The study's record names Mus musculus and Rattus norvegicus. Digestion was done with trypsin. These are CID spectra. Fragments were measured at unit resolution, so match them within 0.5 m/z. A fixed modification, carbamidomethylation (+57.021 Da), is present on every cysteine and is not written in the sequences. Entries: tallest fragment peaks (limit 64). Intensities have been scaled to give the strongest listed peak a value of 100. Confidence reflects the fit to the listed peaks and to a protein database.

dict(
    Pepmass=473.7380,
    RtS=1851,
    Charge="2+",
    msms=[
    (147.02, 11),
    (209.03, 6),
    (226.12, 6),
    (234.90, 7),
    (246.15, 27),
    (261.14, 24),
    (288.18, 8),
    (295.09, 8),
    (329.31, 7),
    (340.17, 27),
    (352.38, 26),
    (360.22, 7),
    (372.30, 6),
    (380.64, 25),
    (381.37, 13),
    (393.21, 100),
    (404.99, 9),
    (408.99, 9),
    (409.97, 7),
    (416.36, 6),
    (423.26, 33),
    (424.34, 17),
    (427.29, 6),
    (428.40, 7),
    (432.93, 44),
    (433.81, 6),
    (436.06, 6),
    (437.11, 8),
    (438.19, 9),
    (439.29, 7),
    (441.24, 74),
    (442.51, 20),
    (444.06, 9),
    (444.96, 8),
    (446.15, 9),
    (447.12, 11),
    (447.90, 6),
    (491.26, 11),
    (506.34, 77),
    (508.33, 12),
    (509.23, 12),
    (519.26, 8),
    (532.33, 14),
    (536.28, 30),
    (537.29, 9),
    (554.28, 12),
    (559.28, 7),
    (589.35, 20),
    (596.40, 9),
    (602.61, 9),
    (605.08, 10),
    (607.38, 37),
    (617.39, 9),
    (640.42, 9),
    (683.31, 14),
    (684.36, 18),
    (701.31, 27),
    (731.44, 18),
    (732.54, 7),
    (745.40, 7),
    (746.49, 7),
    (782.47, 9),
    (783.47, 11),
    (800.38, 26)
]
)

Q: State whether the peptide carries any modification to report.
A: Yes, namely cyclisation to pyroglutamate on the N-terminus and oxidation on M7.

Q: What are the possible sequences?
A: [-17.0265]-QGGNTLM[+15.9949]VK
Match probability: 0.99

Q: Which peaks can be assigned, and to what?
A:
393.21,y3+
506.34,y4+
441.24,b5+
607.38,y5+
423.26,b5-H2O+
536.28,b6-H2O+
701.31,b7+
340.17,b4+
246.15,y2+
800.38,b8+
589.35,y5-H2O+
684.36,b7-NH3+
683.31,b7-H2O+
554.28,b6+
147.02,y1+
782.47,b8-H2O+
209.03,b3-NH3+
226.12,b3+

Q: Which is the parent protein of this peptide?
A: SH3 and multiple ankyrin repeat domains protein 1 (Shank1, D3YZU1, Mus musculus), residues 744 to 752 (shared; other genes: 1).